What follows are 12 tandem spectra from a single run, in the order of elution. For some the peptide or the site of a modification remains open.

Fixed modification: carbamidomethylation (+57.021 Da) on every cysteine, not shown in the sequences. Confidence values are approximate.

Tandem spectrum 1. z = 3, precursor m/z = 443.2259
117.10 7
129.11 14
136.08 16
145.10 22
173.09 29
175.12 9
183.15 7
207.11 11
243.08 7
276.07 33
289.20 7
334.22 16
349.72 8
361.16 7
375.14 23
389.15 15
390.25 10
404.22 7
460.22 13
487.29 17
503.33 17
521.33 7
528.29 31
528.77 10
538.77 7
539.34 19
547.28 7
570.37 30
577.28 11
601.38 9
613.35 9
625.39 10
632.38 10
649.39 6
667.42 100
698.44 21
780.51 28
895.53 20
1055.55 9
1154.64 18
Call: AYQDAFEISKR
Probability: 0.99
Competing matches: none found
Modified residues: none
Assigned peaks: 136.08 (imm(Y)); 175.12 (y1); 207.11 (a2); 390.25 (y3); 503.33 (y4); 538.77 (y9-17^2); 547.28 (y9^2); 577.28 (b10^2); 632.38 (y5)

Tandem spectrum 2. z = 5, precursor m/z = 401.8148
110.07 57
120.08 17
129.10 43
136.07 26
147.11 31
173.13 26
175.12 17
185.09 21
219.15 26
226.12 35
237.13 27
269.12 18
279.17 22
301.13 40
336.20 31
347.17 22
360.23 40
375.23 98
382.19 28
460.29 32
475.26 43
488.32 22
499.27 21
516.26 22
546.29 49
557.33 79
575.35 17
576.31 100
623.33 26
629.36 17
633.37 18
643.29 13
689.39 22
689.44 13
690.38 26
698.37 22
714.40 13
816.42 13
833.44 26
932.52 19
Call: KGQTCVVHYVGSLTDGRK
Probability: 0.90
Competing matches: none found
Modified residues: only the fixed ones
Assigned peaks: 110.07 (imm(H)); 129.10 (y1-18); 136.07 (imm(Y)); 147.11 (y1); 336.20 (y6-18^2); 360.23 (y3); 475.26 (y4); 576.31 (y5); 689.39 (y6); 816.42 (y8-17); 833.44 (y8); 932.52 (y9)

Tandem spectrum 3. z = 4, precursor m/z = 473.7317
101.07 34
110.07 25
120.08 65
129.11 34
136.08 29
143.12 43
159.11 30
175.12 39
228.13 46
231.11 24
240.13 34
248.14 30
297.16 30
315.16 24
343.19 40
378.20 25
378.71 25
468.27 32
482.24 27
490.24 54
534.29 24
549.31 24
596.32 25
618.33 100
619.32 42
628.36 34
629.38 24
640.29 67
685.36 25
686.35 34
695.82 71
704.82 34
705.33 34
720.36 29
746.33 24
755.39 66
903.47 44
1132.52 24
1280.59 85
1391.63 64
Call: GAVASVQFDDFHKNSNR
Probability: 0.90
Competing matches: none found
Modified residues: none
Assigned peaks: 101.07 (a2); 110.07 (imm(H)); 120.08 (imm(F)); 175.12 (y1); 228.13 (b3); 378.20 (y6^2); 490.24 (y4); 618.33 (y5); 640.29 (y10^2); 695.82 (y11-17^2); 755.39 (y6); 1132.52 (y9)

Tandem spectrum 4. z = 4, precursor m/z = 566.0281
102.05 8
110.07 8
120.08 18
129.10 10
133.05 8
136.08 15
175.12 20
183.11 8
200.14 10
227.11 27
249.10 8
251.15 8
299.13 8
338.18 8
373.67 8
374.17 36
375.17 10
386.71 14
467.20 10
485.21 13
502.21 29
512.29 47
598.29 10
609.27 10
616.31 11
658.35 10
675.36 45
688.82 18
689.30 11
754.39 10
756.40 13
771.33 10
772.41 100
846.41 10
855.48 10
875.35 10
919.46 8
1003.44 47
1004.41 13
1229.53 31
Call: SQQHQHEQPEFIPYSHLR
Probability: 0.90
Competing matches: none found
Modified residues: none
Assigned peaks: 110.07 (imm(H)); 120.08 (imm(F)); 136.08 (imm(Y)); 175.12 (y1); 251.15 (int. HL); 338.18 (y5^2); 373.67 (b6^2); 374.17 (int. PEF); 386.71 (y6^2); 502.21 (b8^2); 512.29 (y4); 609.27 (b5); 675.36 (y5); 754.39 (y6-18); 772.41 (y6); 1003.44 (b8); 1229.53 (b10)

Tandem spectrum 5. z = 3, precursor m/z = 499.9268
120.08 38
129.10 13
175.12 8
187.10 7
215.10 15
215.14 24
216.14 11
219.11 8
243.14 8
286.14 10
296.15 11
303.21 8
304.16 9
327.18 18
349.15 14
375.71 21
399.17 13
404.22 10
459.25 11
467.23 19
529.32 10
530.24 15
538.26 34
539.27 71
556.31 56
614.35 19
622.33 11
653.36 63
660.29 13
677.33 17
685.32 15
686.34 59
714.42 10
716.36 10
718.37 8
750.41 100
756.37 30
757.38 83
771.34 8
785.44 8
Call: SAGISNFAPPPPSQK
Probability: 0.90
Competing matches: none found
Modified residues: none
Assigned peaks: 120.08 (imm(F)); 219.11 (int. FA); 327.18 (y6^2); 375.71 (y7^2); 459.25 (y4); 539.27 (y5-17); 556.31 (y5); 653.36 (y6); 660.29 (b7-17); 677.33 (b7); 750.41 (y7)

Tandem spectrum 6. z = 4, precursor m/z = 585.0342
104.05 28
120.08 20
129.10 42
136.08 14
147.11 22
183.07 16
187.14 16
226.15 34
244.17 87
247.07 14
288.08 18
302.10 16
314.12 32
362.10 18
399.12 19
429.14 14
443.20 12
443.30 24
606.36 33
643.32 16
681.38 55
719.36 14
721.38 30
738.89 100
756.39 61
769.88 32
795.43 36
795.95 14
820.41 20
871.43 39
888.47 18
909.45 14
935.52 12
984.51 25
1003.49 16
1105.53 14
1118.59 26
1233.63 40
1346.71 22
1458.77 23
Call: EAMDDGEIDGNRVTLDYAKPK
Probability: 0.99
Competing matches: none found
Modified residues: none
Assigned peaks: 104.05 (imm(M)); 129.10 (y1-18); 136.08 (imm(Y)); 147.11 (y1); 226.15 (y2-18); 244.17 (y2); 247.07 (int. MD); 288.08 (int. DDG); 314.12 (b3-18); 362.10 (int. MDD); 429.14 (b4-18); 443.20 (int. DGNR); 443.30 (y4); 606.36 (y5); 681.38 (y12^2); 721.38 (y6); 738.89 (y13^2); 795.43 (y14^2); 888.47 (y16^2); 935.52 (y8); 1003.49 (y18^2); 1458.77 (y13-18)

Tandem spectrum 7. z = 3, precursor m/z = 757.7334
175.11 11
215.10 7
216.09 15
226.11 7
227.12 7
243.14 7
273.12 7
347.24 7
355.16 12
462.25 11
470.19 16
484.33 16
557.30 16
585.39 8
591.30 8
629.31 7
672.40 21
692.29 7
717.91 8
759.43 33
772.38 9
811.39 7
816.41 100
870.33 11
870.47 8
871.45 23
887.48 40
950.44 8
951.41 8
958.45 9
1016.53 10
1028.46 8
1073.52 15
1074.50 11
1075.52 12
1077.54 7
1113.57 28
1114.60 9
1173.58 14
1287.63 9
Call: VSQKAEEVLSSPEQSSTPVLR
Probability: 0.90
Competing matches: none found
Modified residues: none
Assigned peaks: 355.16 (int. PEQ); 484.33 (y4); 557.30 (y10^2); 672.40 (y6); 759.43 (y7); 772.38 (b7); 870.47 (y8-17); 871.45 (b8); 1016.53 (y9); 1077.54 (y20-18^2); 1113.57 (y10); 1287.63 (y12)

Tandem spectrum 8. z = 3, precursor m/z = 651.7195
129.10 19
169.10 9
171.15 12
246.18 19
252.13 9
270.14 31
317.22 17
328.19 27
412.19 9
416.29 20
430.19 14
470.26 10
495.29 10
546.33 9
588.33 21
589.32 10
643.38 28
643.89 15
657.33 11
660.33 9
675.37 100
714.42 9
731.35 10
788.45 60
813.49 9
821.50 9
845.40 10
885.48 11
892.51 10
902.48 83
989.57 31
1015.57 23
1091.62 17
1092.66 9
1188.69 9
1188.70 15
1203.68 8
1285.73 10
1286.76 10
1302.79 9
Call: VVEVVAAPPPPKPEPVVTK
Probability: 0.90
Competing matches: none found
Modified residues: none
Assigned peaks: 129.10 (y1-18); 328.19 (b3); 546.33 (y10^2); 643.38 (y12^2); 714.42 (y14^2); 813.49 (y16^2); 1188.70 (y11); 1285.73 (y12)

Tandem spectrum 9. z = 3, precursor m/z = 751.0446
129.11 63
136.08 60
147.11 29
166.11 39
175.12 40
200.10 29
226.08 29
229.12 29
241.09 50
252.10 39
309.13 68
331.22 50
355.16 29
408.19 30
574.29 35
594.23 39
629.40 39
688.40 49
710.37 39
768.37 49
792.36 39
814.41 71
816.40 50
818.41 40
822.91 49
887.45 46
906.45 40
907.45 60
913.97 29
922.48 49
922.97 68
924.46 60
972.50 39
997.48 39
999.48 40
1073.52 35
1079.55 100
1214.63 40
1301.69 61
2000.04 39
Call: GGHGVAKVEDYTLPAYFDRR
Probability: 0.90
Competing matches: none found
Modified residues: none
Assigned peaks: 136.08 (imm(Y)); 166.11 (y2^2); 175.12 (y1); 309.13 (b4); 331.22 (y2); 688.40 (b8-18); 818.41 (b9-17); 822.91 (y13^2); 906.45 (y7-18); 907.45 (y7-17); 913.97 (y15-17^2); 922.48 (y15^2); 924.46 (y7); 2000.04 (y17)

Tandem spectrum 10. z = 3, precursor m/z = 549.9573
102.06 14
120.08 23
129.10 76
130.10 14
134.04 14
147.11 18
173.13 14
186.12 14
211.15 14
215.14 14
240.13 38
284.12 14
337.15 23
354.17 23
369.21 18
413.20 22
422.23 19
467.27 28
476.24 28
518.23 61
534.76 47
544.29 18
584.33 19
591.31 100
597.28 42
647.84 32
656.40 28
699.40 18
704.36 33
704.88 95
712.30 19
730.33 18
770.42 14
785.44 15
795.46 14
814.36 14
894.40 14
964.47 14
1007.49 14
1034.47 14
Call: (pyro)-QKNLLSLRDYMQR
Probability: 0.99
Competing matches: none found
Modified residues: cyclisation to pyroglutamate on the N-terminus
Assigned peaks: 240.13 (b2); 337.15 (b3-17); 354.17 (b3); 467.27 (b4); 534.76 (y8^2); 544.29 (precursor-17^3); 591.31 (y9^2); 597.28 (y4); 647.84 (y10^2); 704.88 (y11^2); 712.30 (y5); 964.47 (y7-17)

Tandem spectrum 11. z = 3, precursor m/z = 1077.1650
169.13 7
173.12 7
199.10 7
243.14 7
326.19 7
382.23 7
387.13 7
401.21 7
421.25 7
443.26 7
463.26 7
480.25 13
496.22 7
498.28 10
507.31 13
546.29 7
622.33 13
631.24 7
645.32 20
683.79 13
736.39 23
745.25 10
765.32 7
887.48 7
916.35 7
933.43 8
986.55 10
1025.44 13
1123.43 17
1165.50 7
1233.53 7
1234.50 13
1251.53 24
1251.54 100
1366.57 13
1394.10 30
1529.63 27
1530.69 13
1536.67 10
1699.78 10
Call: SIGGKPVETAFVDNDGIYDPECENDGRFK
Probability: 0.75
Competing matches: SLGGKPVETAFVDNDGIYDPECENDGRFK (0.10)
The I/L forms fit the peaks equally well.
Assigned peaks (best match): 243.14 (int. GGK); 387.13 (int. PEC); 443.26 (b5); 507.31 (y4); 622.33 (y5); 645.32 (int. PVETAF); 683.79 (y11^2); 765.32 (y12^2); 1025.44 (y8); 1233.53 (y10-18); 1234.50 (y10-17); 1251.54 (y10); 1366.57 (y11); 1394.10 (y24^2); 1529.63 (y12)

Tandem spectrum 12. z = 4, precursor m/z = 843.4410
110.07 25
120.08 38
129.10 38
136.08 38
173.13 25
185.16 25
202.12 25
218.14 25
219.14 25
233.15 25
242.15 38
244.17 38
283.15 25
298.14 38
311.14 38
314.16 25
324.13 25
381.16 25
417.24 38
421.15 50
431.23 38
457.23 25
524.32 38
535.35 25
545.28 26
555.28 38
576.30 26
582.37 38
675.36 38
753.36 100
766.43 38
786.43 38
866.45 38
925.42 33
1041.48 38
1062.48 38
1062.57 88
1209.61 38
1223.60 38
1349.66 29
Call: AAVINISTVGGSISTMPSLFSQFPVLPYCVSK
Probability: 0.60
Competing matches: none found
Assigned peaks: 120.08 (imm(F)); 129.10 (y1-18); 136.08 (imm(Y)); 242.15 (b3); 582.37 (b6); 753.36 (y6); 866.45 (y7); 1062.57 (y9); 1209.61 (y10)

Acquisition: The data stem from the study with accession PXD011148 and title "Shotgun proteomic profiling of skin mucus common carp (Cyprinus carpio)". Biological source: Cyprinus carpio. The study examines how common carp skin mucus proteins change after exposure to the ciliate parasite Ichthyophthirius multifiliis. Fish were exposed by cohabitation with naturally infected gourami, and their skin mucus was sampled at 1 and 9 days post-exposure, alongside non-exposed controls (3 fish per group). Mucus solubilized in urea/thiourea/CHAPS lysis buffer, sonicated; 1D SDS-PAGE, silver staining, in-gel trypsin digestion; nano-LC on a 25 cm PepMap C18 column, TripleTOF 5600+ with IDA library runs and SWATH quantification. Recorded for this sample: material: skin mucus; treatment: Ichthyophthirius multifiliis exposure by cohabitation; time: 9 days post-exposure; group: exposed 9 days. Peptides were produced with trypsin as the protease. The experiment used TripleTOF 5600 as its mass spectrometer.